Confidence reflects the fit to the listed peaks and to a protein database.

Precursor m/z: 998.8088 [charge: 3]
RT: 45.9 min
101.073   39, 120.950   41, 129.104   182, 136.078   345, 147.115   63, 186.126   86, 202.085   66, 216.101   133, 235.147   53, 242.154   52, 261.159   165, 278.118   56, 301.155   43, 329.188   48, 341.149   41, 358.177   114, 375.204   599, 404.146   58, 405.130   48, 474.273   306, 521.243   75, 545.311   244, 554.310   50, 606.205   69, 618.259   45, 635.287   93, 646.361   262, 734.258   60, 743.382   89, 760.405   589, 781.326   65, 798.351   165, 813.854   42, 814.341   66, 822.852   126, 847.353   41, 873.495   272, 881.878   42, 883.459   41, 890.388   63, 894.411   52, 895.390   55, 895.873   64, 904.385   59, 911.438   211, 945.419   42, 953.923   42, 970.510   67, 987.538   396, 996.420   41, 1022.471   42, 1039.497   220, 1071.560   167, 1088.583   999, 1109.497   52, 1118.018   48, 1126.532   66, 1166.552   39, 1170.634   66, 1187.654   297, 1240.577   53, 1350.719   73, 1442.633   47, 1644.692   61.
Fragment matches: 101.073 [immonium Q] | 129.104 [y1-H2O] | 136.078 [immonium Y] | 147.115 [y1] | 186.126 [b2] | 202.085 [int SN] | 216.101 [int QS] | 242.154 [int LQ] | 261.159 [y2] | 278.118 [int YN] | 301.155 [b3] | 329.188 [int LQS] | 341.149 [b4-NH3] | 358.177 [b4] | 375.204 [y3] | 404.146 [int SNSD] | 405.130 [int SDSD] | 474.273 [y4] | 521.243 [b5] | 545.311 [y5] | 618.259 [b6-NH3] | 635.287 [b6] | 646.361 [y6] | 743.382 [y7-NH3] | 760.405 [y7] | 781.326 [b7-NH3] | 798.351 [b7] | 813.854 [b15-H2O++] | 814.341 [b15-NH3++] | 822.852 [b15++] | 873.495 [y8] | 894.411 [b8-NH3] | 895.873 [b16-NH3++] | 904.385 [b16++] | 911.438 [b8] | 953.923 [b17++] | 970.510 [y9-NH3] | 987.538 [y9] | 1022.471 [b9-NH3] | 1039.497 [b9] | 1071.560 [y10-NH3] | 1088.583 [y10] | 1109.497 [b10-NH3] | 1118.018 [b20++] | 1126.532 [b10] | 1170.634 [y11-NH3] | 1187.654 [y11] | 1240.577 [b11] | 1350.719 [y12] | 1442.633 [b13] | 1644.692 [b15]
Interpretation: GKDGYNYLQSNSDSDYVTNLNTAVNNK
ID confidence: very strong
Modified residues: none
Elemental formula: C126H192N36O49
Precursor error: +13.6 ppm
Intensity explained: 92%
Cleavages seen: 23 of 26
Organism: Carnobacterium maltaromaticum
Neutral mass: 2993.405 Da

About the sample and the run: Digestion enzyme: trypsin. Instrument and fragmentation method: Q Exactive HF-X, HCD.